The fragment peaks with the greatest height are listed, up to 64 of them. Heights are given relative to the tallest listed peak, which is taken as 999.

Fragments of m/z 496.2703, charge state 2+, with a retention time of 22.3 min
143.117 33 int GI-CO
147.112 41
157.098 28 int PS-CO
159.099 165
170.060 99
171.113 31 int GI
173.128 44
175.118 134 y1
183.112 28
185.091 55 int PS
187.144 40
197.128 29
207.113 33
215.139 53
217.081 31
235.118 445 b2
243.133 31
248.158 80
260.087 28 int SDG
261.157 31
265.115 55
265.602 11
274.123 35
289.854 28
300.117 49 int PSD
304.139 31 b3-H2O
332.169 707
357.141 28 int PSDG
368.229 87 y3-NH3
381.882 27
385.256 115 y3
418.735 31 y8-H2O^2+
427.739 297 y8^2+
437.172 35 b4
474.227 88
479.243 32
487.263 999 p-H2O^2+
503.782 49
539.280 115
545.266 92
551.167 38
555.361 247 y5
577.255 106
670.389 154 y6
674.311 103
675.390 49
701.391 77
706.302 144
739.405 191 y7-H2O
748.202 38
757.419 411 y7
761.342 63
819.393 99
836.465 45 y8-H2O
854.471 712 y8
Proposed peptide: HPSDGIPLR - almost certain
Mods: none
Formula: C43H70N14O13
Mass error: +1.4 ppm
Measured neutral mass: 990.526 Da
Order taken from the database: G5-I6, P7-L8

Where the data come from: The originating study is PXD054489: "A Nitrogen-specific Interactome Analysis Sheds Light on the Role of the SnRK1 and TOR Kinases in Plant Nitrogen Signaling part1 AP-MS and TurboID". The sample derives from Arabidopsis thaliana. The digesting enzyme was trypsin. The peptides were measured on Q Exactive.